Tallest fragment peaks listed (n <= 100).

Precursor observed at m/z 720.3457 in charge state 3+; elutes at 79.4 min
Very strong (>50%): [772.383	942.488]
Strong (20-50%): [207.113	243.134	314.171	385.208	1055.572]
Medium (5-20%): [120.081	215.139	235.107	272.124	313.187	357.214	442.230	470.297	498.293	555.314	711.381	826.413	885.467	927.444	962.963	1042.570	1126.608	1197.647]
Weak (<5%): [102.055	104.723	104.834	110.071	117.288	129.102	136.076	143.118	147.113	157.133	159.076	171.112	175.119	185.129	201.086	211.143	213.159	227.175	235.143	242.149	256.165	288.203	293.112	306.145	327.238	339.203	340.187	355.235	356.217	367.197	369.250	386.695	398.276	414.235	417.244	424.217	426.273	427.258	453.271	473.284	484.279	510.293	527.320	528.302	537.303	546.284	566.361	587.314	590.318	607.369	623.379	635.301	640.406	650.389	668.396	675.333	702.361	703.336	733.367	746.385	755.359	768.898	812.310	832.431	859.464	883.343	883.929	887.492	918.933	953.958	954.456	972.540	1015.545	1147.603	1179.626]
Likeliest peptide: SFASDN[+0.9840]NSGVHPLVMEALNR - 0.85; SFASDNN[+0.9840]SGVHPLVMEALNR - 0.10
Formula: C91H143N27O32S; Theoretical neutral mass: 2158.0113 Da; Error: +1.8 ppm; Explained intensity: 17%; Backbone bonds with an ion: 11 of 19; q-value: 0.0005; Precursor neutral mass: 2158.015 Da; Order not shown by the fragments: S1-F2, N7-V10, P12-L13, M15-E16, A17-N19
Peak annotations, taking the likeliest candidate: immonium E at 102.055; immonium H at 110.071; immonium F at 120.081; y1 at 175.119; a2 at 207.113; b2 at 235.107; b3 at 306.145; y4 at 473.284; y10 2+ at 590.318; y6 at 733.367; y14 2+ at 768.898; y15 2+ at 826.413; y7 at 832.431; y16 2+ at 883.929; y17-NH3 2+ at 918.933; y17 2+ at 927.444; y18-H2O 2+ at 953.958; y18-NH3 2+ at 954.456; y18 2+ at 962.963; y9 at 1042.570; y10 at 1179.626

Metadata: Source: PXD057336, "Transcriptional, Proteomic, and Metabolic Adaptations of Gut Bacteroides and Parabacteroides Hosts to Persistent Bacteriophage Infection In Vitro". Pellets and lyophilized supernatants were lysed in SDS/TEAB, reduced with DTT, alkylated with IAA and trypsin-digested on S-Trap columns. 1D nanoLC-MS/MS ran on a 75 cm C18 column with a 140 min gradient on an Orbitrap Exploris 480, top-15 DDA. The protease used was trypsin. Data were collected with HCD fragmentation on Orbitrap Exploris 480.